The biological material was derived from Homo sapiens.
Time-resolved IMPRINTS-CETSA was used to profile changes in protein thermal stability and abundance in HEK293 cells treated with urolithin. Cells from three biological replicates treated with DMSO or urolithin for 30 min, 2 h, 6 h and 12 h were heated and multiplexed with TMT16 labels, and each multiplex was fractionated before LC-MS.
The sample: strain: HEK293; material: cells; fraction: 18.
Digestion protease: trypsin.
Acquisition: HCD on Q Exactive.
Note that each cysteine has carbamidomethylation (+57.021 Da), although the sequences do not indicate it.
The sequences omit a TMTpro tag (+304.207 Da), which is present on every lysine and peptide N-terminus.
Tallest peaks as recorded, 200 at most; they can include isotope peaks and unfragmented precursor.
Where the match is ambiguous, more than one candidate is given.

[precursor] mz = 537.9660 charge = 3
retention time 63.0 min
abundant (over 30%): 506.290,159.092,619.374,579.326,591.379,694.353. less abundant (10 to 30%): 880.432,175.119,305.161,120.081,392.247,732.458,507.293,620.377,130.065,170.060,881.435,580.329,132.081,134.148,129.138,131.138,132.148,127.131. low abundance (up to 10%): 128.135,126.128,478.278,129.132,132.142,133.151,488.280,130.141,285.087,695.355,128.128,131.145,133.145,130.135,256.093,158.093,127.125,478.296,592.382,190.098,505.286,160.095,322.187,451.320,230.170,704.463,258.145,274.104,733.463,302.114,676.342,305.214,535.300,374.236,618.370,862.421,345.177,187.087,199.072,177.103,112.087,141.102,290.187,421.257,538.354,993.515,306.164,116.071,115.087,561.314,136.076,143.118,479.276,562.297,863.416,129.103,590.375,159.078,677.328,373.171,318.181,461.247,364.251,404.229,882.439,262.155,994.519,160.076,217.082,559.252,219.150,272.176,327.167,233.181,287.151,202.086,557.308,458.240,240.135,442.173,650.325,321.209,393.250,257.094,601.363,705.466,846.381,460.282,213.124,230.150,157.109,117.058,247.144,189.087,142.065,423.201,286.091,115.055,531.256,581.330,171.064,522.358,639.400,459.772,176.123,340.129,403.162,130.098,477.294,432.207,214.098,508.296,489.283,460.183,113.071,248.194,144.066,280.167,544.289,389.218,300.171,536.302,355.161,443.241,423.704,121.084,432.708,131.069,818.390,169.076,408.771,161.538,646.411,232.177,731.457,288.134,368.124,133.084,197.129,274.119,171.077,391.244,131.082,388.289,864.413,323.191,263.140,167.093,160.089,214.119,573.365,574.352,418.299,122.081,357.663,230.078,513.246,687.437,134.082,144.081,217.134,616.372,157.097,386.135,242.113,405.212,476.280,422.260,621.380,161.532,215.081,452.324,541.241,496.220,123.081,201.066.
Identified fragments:
175.119 y1 +R
322.187 y2 +F
421.257 y3 +V
478.278 y4 +G
579.326 y5 +T
694.353 y6 +D
880.432 y7 +W
993.515 y8 +L
392.247 b1 +S
506.290 b2 +N
619.374 b3 +L
732.458 b4 +L
157.109 y1-H2O
158.093 y1-NH3
305.161 y2-NH3
404.229 y3-NH3
461.247 y4-NH3
561.314 y5-H2O
562.297 y5-NH3
676.342 y6-H2O
677.328 y6-NH3
862.421 y7-H2O
432.207 y7-NH3++
488.280 b2-H2O
601.363 b3-H2O
364.251 a1
478.296 a2
591.379 a3
704.463 a4
129.103 int GV-CO
131.082 int TG-CO
157.097 int GV
159.078 int TG
189.087 int DT-CO
199.072 int DT-H2O
217.082 int DT
219.150 int VF-CO
240.135 int TGV-H2O
247.144 int VF
256.093 int DTG-H2O
258.145 int TGV
272.176 int LW-CO
274.104 int DTG
274.119 int WD-CO
300.171 int LW
302.114 int WD
373.171 int DTGV
403.162 int WDT
405.212 int TGVF
460.183 int WDTG
112.087 imm(R-NH3)
120.081 imm(F)
159.092 imm(W)
305.214 whole tag
126.128 reporter ion
127.125 reporter ion
127.131 reporter ion
128.128 reporter ion
128.135 reporter ion
129.132 reporter ion
129.138 reporter ion
130.135 reporter ion
130.141 reporter ion
131.138 reporter ion
131.145 reporter ion
132.142 reporter ion
132.148 reporter ion
133.145 reporter ion
133.151 reporter ion
134.148 reporter ion
121.084 imm(F) iso1
160.095 imm(W) iso1
176.123 y1 iso1
257.094 int DTG-H2O iso1
306.164 y2-NH3 iso1
323.191 y2 iso1
393.250 b1 iso1
422.260 y3 iso1
432.708 y7-NH3++ iso1
489.283 b2-H2O iso1
507.293 b2 iso1
508.296 b2 iso2
580.329 y5 iso1
581.330 y5 iso2
592.382 a3 iso1
620.377 b3 iso1
621.380 b3 iso2
695.355 y6 iso1
705.466 a4 iso1
733.463 b4 iso1
881.435 y7 iso1
882.439 y7 iso2
994.519 y8 iso1
Ranked matches:
1. SNLLWDTGVFR (almost certain)
Mods: only the fixed ones
Elemental formula: C68[13C]7H115N17[15N]2O20
Theoretical neutral mass: 1610.8741 Da
Intensity explained: 81%
Backbone bonds with an ion: 10 of 10
Stretches of unproven order: none